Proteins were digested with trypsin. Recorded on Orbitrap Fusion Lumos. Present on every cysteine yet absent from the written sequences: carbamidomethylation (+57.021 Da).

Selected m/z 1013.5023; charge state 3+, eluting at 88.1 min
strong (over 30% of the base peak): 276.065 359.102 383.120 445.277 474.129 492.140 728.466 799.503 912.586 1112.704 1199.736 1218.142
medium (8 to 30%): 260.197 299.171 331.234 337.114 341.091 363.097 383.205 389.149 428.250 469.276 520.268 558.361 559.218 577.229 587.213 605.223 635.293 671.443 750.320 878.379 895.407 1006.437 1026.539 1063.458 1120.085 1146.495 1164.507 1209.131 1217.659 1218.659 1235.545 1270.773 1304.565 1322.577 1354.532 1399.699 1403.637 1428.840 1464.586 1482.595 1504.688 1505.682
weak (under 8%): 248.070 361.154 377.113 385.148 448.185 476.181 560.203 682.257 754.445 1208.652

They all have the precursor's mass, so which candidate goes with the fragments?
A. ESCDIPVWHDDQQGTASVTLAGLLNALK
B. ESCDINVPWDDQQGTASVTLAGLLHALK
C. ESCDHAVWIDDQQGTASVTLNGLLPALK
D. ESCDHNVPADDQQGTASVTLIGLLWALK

Candidate A, ESCDIPVWHDDQQGTASVTLAGLLNALK. b and y ion matches: 18 for A, 6 for B, 5 for C and 5 for D.

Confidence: high, 99%
Annotated peaks:
mz,ion
260.20,y2
331.23,y3
445.28,y4
558.36,y5
671.44,y6
728.47,y7
799.50,y8
912.59,y9
1112.70,y11
1199.74,y12
1270.77,y13
1428.84,y15
1026.54,y20^2
377.11,b3
492.14,b4
605.22,b5
1354.53,b11
1482.60,b12
428.25,y4-NH3
1209.13,y23-NH3^2
359.10,b3-H2O
474.13,b4-H2O
587.21,b5-H2O
1464.59,b12-H2O
577.23,a5
248.07,internal SC
276.07,internal CD
299.17,internal LNA
363.10,internal SCD
383.21,internal PVW
389.15,internal CDI
476.18,internal SCDI
520.27,internal PVWH
635.29,internal PVWHD
750.32,internal PVWHDD